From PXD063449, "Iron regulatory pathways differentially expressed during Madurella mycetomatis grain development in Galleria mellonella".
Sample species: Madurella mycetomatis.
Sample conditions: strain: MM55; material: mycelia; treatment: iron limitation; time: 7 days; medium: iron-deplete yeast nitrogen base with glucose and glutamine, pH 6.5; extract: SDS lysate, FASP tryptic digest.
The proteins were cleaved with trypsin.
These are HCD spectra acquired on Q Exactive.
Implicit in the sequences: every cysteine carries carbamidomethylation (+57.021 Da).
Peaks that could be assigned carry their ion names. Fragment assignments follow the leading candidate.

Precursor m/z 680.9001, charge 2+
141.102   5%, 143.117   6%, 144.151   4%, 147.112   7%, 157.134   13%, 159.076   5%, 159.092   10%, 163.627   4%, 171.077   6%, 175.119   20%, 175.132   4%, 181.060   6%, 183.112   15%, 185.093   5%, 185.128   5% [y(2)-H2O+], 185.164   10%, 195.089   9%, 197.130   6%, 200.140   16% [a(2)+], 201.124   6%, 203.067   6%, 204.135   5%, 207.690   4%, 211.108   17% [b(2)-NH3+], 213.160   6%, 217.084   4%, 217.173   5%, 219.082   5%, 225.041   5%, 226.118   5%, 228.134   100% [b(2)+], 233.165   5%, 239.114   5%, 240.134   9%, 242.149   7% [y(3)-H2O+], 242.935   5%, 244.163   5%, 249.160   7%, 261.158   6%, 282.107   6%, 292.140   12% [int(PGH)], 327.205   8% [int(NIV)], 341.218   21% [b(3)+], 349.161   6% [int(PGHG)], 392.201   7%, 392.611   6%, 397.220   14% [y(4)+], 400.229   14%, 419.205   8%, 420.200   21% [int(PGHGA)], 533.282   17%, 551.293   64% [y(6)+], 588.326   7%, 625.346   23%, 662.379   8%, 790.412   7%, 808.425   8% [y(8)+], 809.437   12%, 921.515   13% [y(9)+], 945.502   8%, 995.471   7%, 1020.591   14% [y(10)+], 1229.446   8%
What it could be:
1) LNIVIEKPGHGAL (99%)
Modifications: none
Molecular formula: C62H105N17O17
Monoisotopic mass: 1359.7874 Da
Mass error: -1.3 ppm
Matched intensity: 47%
Protein: Mitochondrial acidic protein mam33 (MMYC01_208222, A0A175VTP0)
Location: 192-204
Species: Madurella mycetomatis
Observed mass: 1359.786 Da
Cleavage: one end was not made by the enzyme
Order not fixed by the main ion series: L1-N2, E6-K7, P8-G9, H10-L13